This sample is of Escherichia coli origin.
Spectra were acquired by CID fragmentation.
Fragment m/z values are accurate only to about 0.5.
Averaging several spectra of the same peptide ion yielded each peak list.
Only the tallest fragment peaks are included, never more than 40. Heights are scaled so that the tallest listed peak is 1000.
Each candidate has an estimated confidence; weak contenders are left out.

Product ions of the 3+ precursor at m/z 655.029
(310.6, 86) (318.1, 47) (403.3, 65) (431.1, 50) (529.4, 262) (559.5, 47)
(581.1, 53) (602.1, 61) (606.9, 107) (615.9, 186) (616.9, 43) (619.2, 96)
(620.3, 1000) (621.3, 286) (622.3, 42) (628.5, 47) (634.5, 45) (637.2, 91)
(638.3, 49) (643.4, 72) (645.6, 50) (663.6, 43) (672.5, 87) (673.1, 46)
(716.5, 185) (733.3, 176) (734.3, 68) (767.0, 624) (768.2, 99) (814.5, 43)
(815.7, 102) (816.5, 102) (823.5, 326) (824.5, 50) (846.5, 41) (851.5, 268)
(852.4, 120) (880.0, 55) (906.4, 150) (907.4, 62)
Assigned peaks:
620.3	y5
310.6	y5++
733.3	y6 +L
846.5	y7 +L
529.4	y9++ +PN
716.5	y12++ +DKM
767.0	y13++ +T
823.5	y14++ +L
880.0	y15++ +L
318.1	b3 +FGL
431.1	b4 +L
906.4	b8
559.5	b10++ +PN
615.9	b11++ +L
672.5	b12++ +L
606.9	b11-H2O++
619.2	a6
621.3	y5 isotope
734.3	y6 isotope
907.4	b8 isotope
What it could be:
1. FGLLTDKMPNLLPFQTK - confident, 99%
Modifications: none; Molecular formula: C92H147N21O24S; Matched intensity: 73%; Bond coverage: 8 of 16; Taxon: Escherichia coli; Order not shown by the fragments: F1-G2, D6-M8, P9-N10, P13-K17